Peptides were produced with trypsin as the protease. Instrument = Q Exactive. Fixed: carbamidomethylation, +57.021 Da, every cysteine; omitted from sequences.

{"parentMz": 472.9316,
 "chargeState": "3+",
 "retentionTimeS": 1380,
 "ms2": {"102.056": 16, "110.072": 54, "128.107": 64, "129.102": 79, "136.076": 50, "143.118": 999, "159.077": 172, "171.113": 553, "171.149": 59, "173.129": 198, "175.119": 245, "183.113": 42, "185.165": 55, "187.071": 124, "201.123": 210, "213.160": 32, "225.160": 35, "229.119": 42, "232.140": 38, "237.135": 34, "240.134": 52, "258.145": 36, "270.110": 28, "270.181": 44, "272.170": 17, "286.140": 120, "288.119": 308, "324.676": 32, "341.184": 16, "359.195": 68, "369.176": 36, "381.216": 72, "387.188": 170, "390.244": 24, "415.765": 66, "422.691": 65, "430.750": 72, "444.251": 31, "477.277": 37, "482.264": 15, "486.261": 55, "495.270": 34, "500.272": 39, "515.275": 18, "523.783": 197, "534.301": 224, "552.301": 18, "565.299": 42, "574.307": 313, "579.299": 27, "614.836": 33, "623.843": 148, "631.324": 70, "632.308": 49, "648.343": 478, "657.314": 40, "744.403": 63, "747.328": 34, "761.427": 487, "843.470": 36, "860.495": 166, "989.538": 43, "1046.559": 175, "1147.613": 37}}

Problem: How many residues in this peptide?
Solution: 14 amino acid residues.

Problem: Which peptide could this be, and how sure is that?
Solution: AVVTGEVLNGSSKR, 99%

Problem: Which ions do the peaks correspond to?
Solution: 102.06: immonium E; 143.12: a2; 159.08: int. TG; 171.11: b2; 173.13: int. VT-CO; 175.12: y1; 183.11: int. VT-H2O; 185.17: int. VL-CO; 187.07: int. GE; 201.12: int. VT; 213.16: int. VL; 229.12: int. EV; 240.13: int. VTG-H2O; 258.15: int. VTG; 270.11: int. TGE-H2O; 270.18: b3; 286.14: int. GEV; 288.12: int. TGE; 324.68: y6^2; 381.22: y7^2; 387.19: int. VTGE; 390.24: y3; 430.75: y8^2; 477.28: y4; 486.26: y9-H2O^2; 495.27: y9^2; 515.28: y10-NH3^2; 523.78: y10^2; 534.30: y5; 565.30: y11-H2O^2; 574.31: y11^2; 614.84: y12-H2O^2; 623.84: y12^2; 631.32: y6-NH3; 648.34: y6; 744.40: y7-NH3; 761.43: y7; 843.47: y8-NH3; 860.50: y8; 989.54: y9; 1046.56: y10; 1147.61: y11

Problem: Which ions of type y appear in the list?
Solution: y1, y3, y4, y5, y6, y7, y8, y9, y10, y11 and y12.